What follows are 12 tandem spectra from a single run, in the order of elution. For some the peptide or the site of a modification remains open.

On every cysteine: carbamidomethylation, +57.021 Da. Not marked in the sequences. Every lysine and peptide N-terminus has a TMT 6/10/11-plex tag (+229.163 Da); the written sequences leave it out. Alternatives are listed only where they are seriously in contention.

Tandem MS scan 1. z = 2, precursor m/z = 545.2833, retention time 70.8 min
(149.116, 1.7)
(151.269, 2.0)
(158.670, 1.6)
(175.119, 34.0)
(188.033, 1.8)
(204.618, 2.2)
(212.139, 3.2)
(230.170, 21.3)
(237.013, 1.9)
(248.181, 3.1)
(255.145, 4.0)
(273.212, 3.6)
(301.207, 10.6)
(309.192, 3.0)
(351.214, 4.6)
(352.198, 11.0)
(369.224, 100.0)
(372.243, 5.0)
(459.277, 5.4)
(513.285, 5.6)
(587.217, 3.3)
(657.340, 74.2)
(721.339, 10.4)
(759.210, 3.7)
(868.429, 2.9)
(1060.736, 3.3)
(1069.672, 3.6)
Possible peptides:
#1 AASM[Oxidation]DPPR [0.60]
What each peak is:
(149.116, 1.7) = ?
(151.269, 2.0) = ?
(158.670, 1.6) = ?
(175.119, 34.0) = y1
(188.033, 1.8) = ?
(204.618, 2.2) = ?
(212.139, 3.2) = ?
(230.170, 21.3) = cleaved tag
(237.013, 1.9) = ?
(248.181, 3.1) = ?
(255.145, 4.0) = y2-NH3
(273.212, 3.6) = a1
(301.207, 10.6) = b1
(309.192, 3.0) = ?
(351.214, 4.6) = y3-H2O
(352.198, 11.0) = y3-NH3
(369.224, 100.0) = y3
(372.243, 5.0) = b2
(459.277, 5.4) = b3
(513.285, 5.6) = prec-CH4SO++
(587.217, 3.3) = ?
(657.340, 74.2) = b5-CH4SO
(721.339, 10.4) = b5
(759.210, 3.7) = ?
(868.429, 2.9) = ?
(1060.736, 3.3) = ?
(1069.672, 3.6) = ?

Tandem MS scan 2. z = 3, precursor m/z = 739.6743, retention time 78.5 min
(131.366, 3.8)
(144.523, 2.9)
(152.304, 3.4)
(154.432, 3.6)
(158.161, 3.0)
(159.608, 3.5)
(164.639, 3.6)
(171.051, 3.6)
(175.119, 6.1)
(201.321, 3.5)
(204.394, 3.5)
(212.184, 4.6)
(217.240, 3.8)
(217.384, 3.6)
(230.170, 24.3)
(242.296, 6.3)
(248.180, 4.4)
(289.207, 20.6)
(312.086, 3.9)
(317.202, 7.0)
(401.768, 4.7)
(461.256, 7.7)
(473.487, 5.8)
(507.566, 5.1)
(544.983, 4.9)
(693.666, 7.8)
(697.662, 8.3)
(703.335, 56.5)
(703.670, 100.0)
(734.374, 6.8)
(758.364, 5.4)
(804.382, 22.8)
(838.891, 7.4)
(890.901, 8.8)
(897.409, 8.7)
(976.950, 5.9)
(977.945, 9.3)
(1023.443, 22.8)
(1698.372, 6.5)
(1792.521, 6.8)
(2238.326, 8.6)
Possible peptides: not identified

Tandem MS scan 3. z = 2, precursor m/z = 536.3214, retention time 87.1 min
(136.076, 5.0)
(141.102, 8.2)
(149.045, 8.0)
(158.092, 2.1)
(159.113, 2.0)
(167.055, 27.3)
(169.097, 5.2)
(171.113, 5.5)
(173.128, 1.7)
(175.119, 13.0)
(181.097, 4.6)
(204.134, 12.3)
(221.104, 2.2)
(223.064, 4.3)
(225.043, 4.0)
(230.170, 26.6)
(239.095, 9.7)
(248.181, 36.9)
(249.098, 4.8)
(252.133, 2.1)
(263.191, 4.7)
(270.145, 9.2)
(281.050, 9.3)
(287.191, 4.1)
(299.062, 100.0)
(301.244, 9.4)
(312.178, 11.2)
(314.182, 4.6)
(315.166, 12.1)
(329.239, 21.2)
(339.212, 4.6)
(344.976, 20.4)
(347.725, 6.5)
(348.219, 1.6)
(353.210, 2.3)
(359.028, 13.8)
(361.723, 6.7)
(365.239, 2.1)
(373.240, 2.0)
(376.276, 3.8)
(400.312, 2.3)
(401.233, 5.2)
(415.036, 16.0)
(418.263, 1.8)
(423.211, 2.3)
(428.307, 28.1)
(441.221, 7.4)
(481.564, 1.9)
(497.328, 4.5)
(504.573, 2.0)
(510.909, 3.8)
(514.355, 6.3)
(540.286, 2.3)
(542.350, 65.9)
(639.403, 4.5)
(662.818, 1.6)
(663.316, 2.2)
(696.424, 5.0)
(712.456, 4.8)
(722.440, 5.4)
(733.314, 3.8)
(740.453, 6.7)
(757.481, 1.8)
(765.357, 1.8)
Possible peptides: not identified

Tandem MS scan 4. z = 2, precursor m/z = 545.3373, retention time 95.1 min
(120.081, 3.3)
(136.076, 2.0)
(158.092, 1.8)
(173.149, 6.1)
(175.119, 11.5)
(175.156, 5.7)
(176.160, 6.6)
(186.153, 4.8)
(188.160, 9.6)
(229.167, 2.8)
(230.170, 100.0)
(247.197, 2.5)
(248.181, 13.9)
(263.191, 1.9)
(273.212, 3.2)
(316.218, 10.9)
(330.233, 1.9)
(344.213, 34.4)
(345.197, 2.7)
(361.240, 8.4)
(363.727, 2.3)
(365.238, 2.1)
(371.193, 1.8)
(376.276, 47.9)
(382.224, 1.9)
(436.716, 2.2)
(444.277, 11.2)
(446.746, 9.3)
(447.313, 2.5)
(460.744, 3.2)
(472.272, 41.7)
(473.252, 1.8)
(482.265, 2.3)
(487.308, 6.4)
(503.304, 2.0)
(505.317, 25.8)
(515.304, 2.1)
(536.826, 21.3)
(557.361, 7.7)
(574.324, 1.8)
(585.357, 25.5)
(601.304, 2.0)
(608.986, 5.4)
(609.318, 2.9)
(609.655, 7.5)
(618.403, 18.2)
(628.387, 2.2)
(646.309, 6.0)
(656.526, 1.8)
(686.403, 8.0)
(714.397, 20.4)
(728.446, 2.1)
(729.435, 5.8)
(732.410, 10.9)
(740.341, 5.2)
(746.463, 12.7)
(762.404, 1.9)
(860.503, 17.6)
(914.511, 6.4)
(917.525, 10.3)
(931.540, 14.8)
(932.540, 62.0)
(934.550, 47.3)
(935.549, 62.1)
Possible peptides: no peptide assigned

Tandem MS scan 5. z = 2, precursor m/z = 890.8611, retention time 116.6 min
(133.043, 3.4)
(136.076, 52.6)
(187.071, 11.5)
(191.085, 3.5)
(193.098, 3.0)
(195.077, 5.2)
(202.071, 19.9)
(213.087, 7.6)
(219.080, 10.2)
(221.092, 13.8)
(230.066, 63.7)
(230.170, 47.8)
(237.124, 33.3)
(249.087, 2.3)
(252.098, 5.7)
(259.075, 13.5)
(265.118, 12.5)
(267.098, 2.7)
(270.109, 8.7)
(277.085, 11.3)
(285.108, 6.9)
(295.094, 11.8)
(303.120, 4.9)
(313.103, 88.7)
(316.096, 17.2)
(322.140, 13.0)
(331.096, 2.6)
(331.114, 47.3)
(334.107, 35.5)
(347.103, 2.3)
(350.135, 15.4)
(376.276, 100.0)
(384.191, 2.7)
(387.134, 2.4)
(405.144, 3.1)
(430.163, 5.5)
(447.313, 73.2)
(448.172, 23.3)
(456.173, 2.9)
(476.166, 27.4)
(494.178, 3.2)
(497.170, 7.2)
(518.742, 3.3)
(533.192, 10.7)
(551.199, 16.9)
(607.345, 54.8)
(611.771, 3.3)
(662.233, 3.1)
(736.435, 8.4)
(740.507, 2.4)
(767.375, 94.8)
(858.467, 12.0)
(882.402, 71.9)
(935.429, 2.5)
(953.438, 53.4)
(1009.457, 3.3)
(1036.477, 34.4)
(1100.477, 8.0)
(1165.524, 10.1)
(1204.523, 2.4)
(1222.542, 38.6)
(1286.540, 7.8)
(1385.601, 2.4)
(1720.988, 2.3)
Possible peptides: unassigned

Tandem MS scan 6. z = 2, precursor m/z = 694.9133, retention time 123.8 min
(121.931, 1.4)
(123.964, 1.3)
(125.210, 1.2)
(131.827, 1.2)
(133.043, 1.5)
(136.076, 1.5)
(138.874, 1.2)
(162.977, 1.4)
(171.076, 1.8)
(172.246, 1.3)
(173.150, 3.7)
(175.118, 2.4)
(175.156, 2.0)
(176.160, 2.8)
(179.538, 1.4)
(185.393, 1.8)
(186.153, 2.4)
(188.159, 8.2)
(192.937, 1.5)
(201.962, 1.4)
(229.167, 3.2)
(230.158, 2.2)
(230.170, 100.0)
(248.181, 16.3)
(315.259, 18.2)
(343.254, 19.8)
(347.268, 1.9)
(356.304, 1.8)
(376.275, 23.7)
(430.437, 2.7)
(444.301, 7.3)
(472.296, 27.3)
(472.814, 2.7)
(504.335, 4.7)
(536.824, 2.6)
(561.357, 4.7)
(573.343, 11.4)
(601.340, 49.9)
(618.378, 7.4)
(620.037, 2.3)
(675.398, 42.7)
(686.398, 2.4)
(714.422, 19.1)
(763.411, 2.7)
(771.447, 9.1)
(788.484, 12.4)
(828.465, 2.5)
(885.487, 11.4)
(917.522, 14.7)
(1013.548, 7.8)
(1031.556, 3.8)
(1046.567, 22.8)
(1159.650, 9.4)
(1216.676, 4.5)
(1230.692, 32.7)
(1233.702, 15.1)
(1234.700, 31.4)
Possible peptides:
#1 IEEQRQK [0.35]
#2 LEEQRQK [0.10]
What each peak is (best match):
(121.931, 1.4) = ?
(123.964, 1.3) = ?
(125.210, 1.2) = ?
(131.827, 1.2) = ?
(133.043, 1.5) = ?
(136.076, 1.5) = ?
(138.874, 1.2) = ?
(162.977, 1.4) = ?
(171.076, 1.8) = ?
(172.246, 1.3) = ?
(173.150, 3.7) = ?
(175.118, 2.4) = ?
(175.156, 2.0) = ?
(176.160, 2.8) = ?
(179.538, 1.4) = ?
(185.393, 1.8) = ?
(186.153, 2.4) = ?
(188.159, 8.2) = ?
(192.937, 1.5) = ?
(201.962, 1.4) = ?
(229.167, 3.2) = ?
(230.158, 2.2) = ?
(230.170, 100.0) = cleaved tag
(248.181, 16.3) = ?
(315.259, 18.2) = a1
(343.254, 19.8) = b1
(347.268, 1.9) = ?
(356.304, 1.8) = ?
(376.275, 23.7) = y1
(430.437, 2.7) = ?
(444.301, 7.3) = a2
(472.296, 27.3) = b2
(472.814, 2.7) = ?
(504.335, 4.7) = y2
(536.824, 2.6) = ?
(561.357, 4.7) = ?
(573.343, 11.4) = a3
(601.340, 49.9) = b3
(618.378, 7.4) = ?
(620.037, 2.3) = ?
(675.398, 42.7) = ?
(686.398, 2.4) = prec-NH3++
(714.422, 19.1) = ?
(763.411, 2.7) = ?
(771.447, 9.1) = ?
(788.484, 12.4) = y4
(828.465, 2.5) = ?
(885.487, 11.4) = b5
(917.522, 14.7) = y5
(1013.548, 7.8) = b6
(1031.556, 3.8) = ?
(1046.567, 22.8) = y6
(1159.650, 9.4) = ?
(1216.676, 4.5) = ?
(1230.692, 32.7) = ?
(1233.702, 15.1) = ?
(1234.700, 31.4) = ?

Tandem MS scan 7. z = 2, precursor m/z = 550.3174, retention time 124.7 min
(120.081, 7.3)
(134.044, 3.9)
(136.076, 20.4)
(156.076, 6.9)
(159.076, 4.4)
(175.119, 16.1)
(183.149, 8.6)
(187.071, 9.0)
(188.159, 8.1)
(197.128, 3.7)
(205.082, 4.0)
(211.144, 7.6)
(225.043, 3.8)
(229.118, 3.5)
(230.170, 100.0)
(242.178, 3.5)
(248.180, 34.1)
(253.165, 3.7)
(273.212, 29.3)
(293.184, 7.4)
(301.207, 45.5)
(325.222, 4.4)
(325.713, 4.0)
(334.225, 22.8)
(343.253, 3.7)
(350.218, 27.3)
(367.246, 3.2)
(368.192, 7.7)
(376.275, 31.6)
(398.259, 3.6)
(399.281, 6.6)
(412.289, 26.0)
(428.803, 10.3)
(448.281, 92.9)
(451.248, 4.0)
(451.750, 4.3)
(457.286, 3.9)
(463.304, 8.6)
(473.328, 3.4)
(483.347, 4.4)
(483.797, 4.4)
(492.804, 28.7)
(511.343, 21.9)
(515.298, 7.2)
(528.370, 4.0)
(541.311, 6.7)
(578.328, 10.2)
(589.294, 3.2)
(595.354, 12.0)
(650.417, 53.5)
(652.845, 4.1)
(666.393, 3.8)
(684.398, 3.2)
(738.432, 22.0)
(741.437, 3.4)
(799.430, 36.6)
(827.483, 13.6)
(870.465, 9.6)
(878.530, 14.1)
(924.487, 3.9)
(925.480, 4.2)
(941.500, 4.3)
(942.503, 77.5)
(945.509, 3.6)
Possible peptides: unassigned

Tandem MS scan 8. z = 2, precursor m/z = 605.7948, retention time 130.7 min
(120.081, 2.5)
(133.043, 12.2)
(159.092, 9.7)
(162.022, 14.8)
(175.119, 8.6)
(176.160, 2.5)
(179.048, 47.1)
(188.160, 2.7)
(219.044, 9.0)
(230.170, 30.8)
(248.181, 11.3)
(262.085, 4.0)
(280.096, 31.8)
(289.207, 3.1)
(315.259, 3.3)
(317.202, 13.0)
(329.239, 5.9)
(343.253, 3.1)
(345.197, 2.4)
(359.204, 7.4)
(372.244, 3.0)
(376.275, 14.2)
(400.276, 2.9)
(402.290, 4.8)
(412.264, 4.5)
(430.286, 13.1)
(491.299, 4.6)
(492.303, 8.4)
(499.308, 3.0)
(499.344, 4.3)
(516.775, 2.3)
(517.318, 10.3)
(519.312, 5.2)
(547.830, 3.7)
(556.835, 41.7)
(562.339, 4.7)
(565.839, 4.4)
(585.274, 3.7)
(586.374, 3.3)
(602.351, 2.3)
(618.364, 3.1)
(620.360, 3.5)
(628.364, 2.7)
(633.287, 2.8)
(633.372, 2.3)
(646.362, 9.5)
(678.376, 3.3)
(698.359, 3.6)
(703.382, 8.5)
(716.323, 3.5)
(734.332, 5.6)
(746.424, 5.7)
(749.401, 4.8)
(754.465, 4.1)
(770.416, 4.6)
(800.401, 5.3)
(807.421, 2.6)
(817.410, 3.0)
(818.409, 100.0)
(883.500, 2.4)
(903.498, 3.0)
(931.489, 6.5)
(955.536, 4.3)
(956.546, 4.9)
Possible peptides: not identified

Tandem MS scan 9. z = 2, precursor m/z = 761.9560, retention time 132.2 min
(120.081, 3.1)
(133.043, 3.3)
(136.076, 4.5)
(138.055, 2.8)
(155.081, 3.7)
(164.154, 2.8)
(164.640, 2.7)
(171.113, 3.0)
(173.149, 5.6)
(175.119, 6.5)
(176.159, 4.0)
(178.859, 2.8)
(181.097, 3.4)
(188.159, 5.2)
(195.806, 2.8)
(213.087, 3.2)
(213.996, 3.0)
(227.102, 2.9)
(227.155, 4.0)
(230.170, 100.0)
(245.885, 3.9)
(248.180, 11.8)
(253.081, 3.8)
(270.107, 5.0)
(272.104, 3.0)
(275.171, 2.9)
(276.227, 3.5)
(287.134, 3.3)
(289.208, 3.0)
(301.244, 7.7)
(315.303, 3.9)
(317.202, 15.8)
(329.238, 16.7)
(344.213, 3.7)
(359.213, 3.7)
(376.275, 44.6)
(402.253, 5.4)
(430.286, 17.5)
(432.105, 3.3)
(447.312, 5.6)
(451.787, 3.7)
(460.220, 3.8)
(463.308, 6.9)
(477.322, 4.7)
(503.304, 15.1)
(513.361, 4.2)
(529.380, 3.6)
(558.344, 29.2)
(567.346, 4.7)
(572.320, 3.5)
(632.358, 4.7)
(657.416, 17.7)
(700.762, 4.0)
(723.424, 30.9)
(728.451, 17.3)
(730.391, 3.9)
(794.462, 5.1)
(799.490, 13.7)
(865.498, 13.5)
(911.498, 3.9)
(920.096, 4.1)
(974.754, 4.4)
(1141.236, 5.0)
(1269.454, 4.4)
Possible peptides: no peptide assigned

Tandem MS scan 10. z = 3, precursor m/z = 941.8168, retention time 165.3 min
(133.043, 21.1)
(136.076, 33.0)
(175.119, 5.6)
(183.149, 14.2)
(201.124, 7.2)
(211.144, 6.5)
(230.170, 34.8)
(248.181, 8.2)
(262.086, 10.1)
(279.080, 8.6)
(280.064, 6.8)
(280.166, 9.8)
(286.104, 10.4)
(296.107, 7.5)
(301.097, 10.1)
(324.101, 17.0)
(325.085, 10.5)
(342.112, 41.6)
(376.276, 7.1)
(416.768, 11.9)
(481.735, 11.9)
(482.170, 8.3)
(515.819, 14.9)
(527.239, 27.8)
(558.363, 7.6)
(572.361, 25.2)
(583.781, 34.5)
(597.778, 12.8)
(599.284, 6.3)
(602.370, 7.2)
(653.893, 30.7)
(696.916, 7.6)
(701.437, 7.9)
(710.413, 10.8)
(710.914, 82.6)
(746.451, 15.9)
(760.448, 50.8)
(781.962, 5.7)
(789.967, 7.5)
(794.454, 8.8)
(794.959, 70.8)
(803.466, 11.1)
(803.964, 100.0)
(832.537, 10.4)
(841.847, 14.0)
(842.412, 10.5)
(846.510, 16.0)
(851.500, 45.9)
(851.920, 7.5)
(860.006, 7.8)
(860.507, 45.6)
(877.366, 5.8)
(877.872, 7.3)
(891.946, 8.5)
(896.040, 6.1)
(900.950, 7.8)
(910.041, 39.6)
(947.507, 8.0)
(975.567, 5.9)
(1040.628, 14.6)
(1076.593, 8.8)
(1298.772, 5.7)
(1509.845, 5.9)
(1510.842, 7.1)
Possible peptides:
#1 STGKPTLYNVSLVMSDTAGTCY [0.98]
Calculated monoisotopic mass: 2822.4236 Da
Matched intensity: 63%
Backbone bonds with an ion: 12 of 21
Taxon: Homo sapiens
What each peak is:
(133.043, 21.1) = Imm-C(cam)
(136.076, 33.0) = Imm-Y
(175.119, 5.6) = ?
(183.149, 14.2) = ?
(201.124, 7.2) = int(SL)
(211.144, 6.5) = ?
(230.170, 34.8) = cleaved tag
(248.181, 8.2) = ?
(262.086, 10.1) = int(TC)
(279.080, 8.6) = ?
(280.064, 6.8) = ?
(280.166, 9.8) = ?
(286.104, 10.4) = ?
(296.107, 7.5) = ?
(301.097, 10.1) = ?
(324.101, 17.0) = y2-H2O
(325.085, 10.5) = ?
(342.112, 41.6) = y2
(376.276, 7.1) = ?
(416.768, 11.9) = b4++
(481.735, 11.9) = ?
(482.170, 8.3) = y4-H2O
(515.819, 14.9) = b6++
(527.239, 27.8) = ?
(558.363, 7.6) = ?
(572.361, 25.2) = b7++
(583.781, 34.5) = ?
(597.778, 12.8) = ?
(599.284, 6.3) = ?
(602.370, 7.2) = ?
(653.893, 30.7) = b8++
(696.916, 7.6) = ?
(701.437, 7.9) = ?
(710.413, 10.8) = ?
(710.914, 82.6) = b9++
(746.451, 15.9) = ?
(760.448, 50.8) = b10++
(781.962, 5.7) = ?
(789.967, 7.5) = ?
(794.454, 8.8) = ?
(794.959, 70.8) = b11-H2O++
(803.466, 11.1) = ?
(803.964, 100.0) = b11++
(832.537, 10.4) = b4
(841.847, 14.0) = ?
(842.412, 10.5) = ?
(846.510, 16.0) = ?
(851.500, 45.9) = b12-H2O++
(851.920, 7.5) = ?
(860.006, 7.8) = ?
(860.507, 45.6) = b12++
(877.366, 5.8) = ?
(877.872, 7.3) = ?
(891.946, 8.5) = ?
(896.040, 6.1) = ?
(900.950, 7.8) = ?
(910.041, 39.6) = b13++
(947.507, 8.0) = ?
(975.567, 5.9) = b14++
(1040.628, 14.6) = ?
(1076.593, 8.8) = b16++
(1298.772, 5.7) = ?
(1509.845, 5.9) = ?
(1510.842, 7.1) = ?

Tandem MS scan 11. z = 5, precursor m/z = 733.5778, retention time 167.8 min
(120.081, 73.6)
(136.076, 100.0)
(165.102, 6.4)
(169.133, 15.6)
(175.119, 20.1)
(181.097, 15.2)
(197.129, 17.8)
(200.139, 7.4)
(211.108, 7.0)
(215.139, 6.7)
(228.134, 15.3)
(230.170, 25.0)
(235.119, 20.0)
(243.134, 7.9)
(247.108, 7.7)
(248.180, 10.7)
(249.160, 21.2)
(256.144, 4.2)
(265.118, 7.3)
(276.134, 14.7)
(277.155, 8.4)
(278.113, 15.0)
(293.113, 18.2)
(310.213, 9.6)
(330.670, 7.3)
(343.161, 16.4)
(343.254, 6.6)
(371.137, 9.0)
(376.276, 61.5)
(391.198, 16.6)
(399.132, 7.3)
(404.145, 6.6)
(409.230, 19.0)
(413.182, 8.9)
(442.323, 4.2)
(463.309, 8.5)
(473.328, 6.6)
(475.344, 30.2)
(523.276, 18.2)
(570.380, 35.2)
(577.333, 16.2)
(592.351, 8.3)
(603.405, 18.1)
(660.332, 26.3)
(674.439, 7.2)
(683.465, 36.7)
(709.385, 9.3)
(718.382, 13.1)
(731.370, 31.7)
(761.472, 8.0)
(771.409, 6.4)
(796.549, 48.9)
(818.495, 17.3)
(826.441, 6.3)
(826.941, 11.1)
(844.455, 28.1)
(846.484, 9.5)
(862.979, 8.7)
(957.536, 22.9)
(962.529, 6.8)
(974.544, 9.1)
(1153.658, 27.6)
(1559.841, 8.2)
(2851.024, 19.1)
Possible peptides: unidentified

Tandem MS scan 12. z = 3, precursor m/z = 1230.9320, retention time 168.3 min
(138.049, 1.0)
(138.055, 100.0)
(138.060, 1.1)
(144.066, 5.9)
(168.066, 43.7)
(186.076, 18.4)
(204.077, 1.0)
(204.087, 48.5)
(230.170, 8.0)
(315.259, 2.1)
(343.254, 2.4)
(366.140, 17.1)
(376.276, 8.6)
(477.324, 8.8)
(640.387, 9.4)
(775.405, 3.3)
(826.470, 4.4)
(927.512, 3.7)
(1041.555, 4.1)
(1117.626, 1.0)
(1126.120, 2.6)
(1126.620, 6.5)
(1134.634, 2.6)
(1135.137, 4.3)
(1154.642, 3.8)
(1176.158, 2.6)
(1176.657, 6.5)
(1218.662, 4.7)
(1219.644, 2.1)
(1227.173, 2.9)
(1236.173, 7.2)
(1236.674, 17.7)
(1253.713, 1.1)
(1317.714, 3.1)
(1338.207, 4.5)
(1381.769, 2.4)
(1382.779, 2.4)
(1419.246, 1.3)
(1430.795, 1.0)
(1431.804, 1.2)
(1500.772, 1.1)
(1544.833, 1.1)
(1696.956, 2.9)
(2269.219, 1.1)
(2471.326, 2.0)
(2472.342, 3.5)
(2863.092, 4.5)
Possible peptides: unidentified

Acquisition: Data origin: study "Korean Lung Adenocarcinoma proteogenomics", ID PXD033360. The origin of the sample is Homo sapiens. Experimental condition: material: lung tissue; clinical group: never-smoker lung adenocarcinoma without EGFR or ALK alteration; extract: tryptic peptides, high-pH reversed-phase fraction, global proteome; fraction: 15. Cleavage enzyme: trypsin. Fragment spectra were generated by HCD and measured on Q Exactive.